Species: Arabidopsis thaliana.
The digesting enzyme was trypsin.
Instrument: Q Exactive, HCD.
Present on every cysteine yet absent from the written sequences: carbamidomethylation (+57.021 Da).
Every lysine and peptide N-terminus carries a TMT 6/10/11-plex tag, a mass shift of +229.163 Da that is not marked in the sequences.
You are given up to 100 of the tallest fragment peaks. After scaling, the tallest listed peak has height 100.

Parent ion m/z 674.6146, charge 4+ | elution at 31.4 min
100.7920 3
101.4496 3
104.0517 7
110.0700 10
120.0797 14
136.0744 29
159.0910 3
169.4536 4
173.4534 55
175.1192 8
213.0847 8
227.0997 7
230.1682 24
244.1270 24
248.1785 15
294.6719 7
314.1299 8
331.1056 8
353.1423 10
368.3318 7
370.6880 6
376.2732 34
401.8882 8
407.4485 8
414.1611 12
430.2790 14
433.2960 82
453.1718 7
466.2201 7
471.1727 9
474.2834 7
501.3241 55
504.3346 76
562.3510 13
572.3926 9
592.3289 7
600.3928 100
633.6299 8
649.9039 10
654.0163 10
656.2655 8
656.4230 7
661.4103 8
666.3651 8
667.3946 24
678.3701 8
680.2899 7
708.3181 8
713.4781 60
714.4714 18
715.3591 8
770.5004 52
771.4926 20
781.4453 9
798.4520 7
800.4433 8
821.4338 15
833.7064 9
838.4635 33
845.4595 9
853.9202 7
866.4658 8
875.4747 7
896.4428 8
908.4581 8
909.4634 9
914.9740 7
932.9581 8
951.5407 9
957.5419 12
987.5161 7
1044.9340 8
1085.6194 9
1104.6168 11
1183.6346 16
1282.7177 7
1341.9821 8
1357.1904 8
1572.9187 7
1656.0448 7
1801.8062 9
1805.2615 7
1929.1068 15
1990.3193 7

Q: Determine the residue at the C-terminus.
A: Lysine (K)

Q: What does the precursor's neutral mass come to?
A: Multiplying (m/z − 1.00728) by 4 gives a neutral mass of 2694.429 Da.

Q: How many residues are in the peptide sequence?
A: 22 amino acid residues.

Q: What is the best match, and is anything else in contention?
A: TVAVIGPNSDVTETMIGNYAGK
Conf.: 0.99
Lower-ranked matches: none found

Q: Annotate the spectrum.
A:
Imm-M	104.0517
Imm-Y	136.0744
intact tag	230.1682
y1	376.2732
PNSD internal	414.1611
b2	430.2790
y2	433.2960
b3	501.3241
y3	504.3346
y9 2+	592.3289
b4	600.3928
y4	667.3946
b5	713.4781
b6	770.5004
y5	781.4453
y6-NH3	821.4338
y6	838.4635
y7	951.5407
b10	1183.6346
b11	1282.7177

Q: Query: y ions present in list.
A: y1, y2, y3, y4, y5, y6, y7 and y9.

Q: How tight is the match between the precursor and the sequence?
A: Expected m/z 674.6149; deviation -0.4 ppm.